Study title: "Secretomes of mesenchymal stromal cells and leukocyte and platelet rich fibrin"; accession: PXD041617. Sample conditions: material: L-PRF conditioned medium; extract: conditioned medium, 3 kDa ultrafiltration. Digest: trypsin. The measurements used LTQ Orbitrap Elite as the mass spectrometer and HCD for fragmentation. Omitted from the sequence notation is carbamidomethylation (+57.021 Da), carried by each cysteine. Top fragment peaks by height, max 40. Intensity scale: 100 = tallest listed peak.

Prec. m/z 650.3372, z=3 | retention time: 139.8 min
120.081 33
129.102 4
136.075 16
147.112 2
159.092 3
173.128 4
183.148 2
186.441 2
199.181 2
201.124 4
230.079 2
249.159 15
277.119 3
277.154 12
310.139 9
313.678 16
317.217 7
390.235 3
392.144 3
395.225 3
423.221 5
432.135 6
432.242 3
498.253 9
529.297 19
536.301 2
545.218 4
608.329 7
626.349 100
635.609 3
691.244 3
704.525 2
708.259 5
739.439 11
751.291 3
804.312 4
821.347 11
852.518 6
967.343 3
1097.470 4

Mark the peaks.
147.112 = y1 +K, 317.217 = y3 +IG, 432.242 = y4 +D, 529.297 = y5 +P, 626.349 = y6 +P, 313.678 = y6(2+), 739.439 = y7 +L, 852.518 = y8 +I, 277.154 = b2 +LY, 390.235 = b3 +L, 1097.470 = b9, 129.102 = y1-H2O, 608.329 = y6-H2O, 249.159 = a2, 173.128 = internal LS-CO, 201.124 = internal LS, 277.119 = internal FE, 310.139 = internal PPD, 392.144 = internal DFE, 423.221 = internal LPPD, 432.135 = internal SDND, 120.081 = immonium F, 136.075 = immonium Y

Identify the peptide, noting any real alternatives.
{"LYLSDNDFEILPPDIGK": "secure"}

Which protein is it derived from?
Ras suppressor protein 1 (RSU1, Q15404), residues 139 to 155.

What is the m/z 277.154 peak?
m/z 277.154 is identified as b2, representing the first 2 residues (LY), charge 1+.

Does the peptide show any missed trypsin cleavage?
Missed cleavages: none.